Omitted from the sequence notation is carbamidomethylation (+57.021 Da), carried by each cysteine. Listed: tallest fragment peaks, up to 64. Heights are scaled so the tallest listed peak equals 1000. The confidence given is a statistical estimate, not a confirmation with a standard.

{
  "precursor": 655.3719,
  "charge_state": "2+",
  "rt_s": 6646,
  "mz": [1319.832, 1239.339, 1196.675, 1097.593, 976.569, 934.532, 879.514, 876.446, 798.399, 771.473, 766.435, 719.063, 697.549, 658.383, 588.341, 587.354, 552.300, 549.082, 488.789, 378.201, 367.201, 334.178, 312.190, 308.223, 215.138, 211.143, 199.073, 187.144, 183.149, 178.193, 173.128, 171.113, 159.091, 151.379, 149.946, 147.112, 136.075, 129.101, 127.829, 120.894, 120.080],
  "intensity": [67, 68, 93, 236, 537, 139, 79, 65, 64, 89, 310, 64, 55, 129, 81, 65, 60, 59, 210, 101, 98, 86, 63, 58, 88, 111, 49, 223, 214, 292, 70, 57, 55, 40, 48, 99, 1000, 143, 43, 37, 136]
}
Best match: IGYPITLYLEK [75%]; LGYPITLYLEK [25%]
I/L variants: identical fragment masses.
Interpreted peaks, taking the likeliest candidate:
- y1-H2O, 129.101
- immonium Y, 136.075
- y1, 147.112
- b2, 171.113
- int(PI-CO), 183.149
- int(IT-CO), 187.144
- int(PI), 211.143
- int(IT), 215.138
- int(PIT), 312.190
- b3, 334.178
- int(TLY), 378.201
- y8(2+), 488.789
- y4, 552.300
- int(PITLY), 588.341
- y6, 766.435
- y7, 879.514
- y8, 976.569
- y10, 1196.675

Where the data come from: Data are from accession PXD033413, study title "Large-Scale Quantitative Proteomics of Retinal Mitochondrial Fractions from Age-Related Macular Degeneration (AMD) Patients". Organism: Homo sapiens. Sample details: material: retinal pigment epithelium, organelle-enriched fraction; clinical group: early AMD (Minnesota Grading System stage 2). Proteolysis was carried out with trypsin. Acquired on Orbitrap Fusion Lumos.